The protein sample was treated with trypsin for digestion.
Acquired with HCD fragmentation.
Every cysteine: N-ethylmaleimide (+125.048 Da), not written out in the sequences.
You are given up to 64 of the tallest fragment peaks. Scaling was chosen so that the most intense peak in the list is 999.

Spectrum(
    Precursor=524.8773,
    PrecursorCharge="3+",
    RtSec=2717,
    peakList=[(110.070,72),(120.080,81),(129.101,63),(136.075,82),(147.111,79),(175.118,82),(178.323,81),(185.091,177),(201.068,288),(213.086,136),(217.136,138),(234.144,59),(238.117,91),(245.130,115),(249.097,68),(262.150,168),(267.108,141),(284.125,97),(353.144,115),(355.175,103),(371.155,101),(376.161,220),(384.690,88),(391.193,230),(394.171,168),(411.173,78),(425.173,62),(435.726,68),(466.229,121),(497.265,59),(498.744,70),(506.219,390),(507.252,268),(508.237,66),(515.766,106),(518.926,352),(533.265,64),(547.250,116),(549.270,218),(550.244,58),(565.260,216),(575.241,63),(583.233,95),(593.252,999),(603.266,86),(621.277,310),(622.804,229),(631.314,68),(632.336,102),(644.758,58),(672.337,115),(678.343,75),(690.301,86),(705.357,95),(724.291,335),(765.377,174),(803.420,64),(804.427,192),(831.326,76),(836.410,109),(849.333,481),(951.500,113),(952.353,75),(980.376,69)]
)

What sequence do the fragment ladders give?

Since the precursor at m/z 524.8773 has charge 3+, its neutral mass is 1571.610 Da.

In the y series, reading runs from the C-terminus and begins at water plus a proton (19.018):
y1 175.118: +156.100 = R
y2 262.150: +87.032 = S
y3 391.193: +129.043 = E
y4 506.219: +115.026 = D
y5 593.252: +87.033 = S
y6 724.291: +131.039 = M
y7 952.353: +228.062 = C(+125.05)
Taking the last y ion from MH+ leaves 620.26 = unidentified residues

b series, N-terminal residue first, counted from a proton (1.007):
b2 267.108: +266.101 = possibly E + H
b4 550.244: +283.136 = possibly P + W
b5 621.277: +71.033 = A
b6 849.333: +228.056 = C(+125.05)
b7 980.376: +131.043 = M

These singly charged ions give only part of the sequence: (266.101 Da)(283.136 Da)ACMSDESR.

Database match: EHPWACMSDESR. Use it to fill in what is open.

The gap of 266.101 is EH, calculated 266.102.
The gap of 283.136 is PW, calculated 283.132.
Its calculated mass is 1571.613 Da, and the precursor gives 1571.610.

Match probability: 99%
Assigned peaks: {"y5": 593.252, "b6": 849.333, "y4": 506.219, "y6": 724.291, "b5": 621.277, "y3": 391.193, "y2": 262.150, "b2": 267.108, "internal-PWA": 355.175, "internal-PWAC": 583.233, "b5-H2O": 603.266, "y1": 175.118, "b6-H2O": 831.326, "y7": 952.353, "imm. H": 110.070, "b7": 980.376, "b2-H2O": 249.097, "y5-H2O": 575.241, "b6++": 425.173, "y10-H2O++": 644.758, "b4": 550.244}